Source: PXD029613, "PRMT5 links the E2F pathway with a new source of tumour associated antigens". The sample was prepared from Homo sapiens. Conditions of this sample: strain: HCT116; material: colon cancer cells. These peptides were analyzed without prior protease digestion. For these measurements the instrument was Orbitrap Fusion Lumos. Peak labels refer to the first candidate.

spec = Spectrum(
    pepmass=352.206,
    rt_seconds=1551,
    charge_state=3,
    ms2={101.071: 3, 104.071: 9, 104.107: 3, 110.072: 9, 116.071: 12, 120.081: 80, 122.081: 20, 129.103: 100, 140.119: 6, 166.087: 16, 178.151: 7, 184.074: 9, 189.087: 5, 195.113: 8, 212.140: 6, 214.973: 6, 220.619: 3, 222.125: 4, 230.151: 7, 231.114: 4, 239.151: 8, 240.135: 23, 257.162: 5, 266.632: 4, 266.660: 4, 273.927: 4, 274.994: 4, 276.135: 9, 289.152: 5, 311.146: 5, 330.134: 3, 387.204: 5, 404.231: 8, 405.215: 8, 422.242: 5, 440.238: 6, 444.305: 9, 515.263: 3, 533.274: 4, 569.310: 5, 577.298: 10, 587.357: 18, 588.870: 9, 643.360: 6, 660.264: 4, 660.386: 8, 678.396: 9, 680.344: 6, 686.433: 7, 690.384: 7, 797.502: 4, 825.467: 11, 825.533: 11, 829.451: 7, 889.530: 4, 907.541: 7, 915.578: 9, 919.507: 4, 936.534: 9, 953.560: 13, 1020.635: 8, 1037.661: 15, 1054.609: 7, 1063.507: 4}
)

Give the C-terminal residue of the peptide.
That is phenylalanine (F).

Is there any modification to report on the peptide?
No, none.

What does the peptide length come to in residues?
8 amino acid residues.

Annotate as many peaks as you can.
mz,ion
166.087,y1
422.242,y3
569.310,y4
825.467,y6
953.560,y7
230.151,b2
889.530,b7
404.231,y3-H2O
405.215,y3-NH3
680.344,y5-NH3
936.534,y7-NH3
212.140,b2-H2O
1054.609,parent
101.071,Imm-Q
120.081,Imm-F

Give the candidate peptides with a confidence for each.
TKKQFQKF
P(correct): 99%

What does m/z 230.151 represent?
m/z: 230.151 | Ion: b2 | Description: the first 2 residues (TK), charge 1+

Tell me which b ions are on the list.
b2 and b7.

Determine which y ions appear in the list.
y1, y3, y4, y6 and y7.

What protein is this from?
Small ribosomal subunit protein uS17 (RPS11, P62280), residues 151 to 158.